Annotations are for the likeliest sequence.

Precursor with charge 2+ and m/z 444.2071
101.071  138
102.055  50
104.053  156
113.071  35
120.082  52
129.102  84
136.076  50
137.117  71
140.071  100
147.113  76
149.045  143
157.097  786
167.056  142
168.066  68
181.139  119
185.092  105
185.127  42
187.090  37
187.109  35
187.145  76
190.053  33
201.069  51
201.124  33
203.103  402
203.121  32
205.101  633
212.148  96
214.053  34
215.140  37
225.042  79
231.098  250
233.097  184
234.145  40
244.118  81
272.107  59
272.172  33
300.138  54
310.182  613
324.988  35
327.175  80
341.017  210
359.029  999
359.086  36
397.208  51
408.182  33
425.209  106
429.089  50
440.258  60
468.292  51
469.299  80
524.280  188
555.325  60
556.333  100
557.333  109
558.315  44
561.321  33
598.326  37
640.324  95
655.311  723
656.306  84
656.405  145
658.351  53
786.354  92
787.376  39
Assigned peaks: 102.055 [imm E] | 104.053 [imm M] | 181.139 [y1] | 205.101 [a2] | 233.097 [b2] | 310.182 [y2] | 408.182 [y3-NH3] | 425.209 [y3] | 524.280 [y4] | 655.311 [y5] | 786.354 [y6]
Shortlist:
1) TMMVDER(+6), probability 99%
Mass error: +1.4 ppm
Explained intensity: 33%
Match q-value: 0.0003
Protein: Ras-associated and pleckstrin homology domains-containing protein 1 (RAPH1, Q70E73)
Position in protein: 284-290
Residues whose order the peaks leave open: none

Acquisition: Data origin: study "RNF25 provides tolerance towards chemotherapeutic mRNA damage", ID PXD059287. Material from Homo sapiens was analysed. Proteolysis: trypsin. How were the spectra acquired? On Q Exactive Plus, using HCD.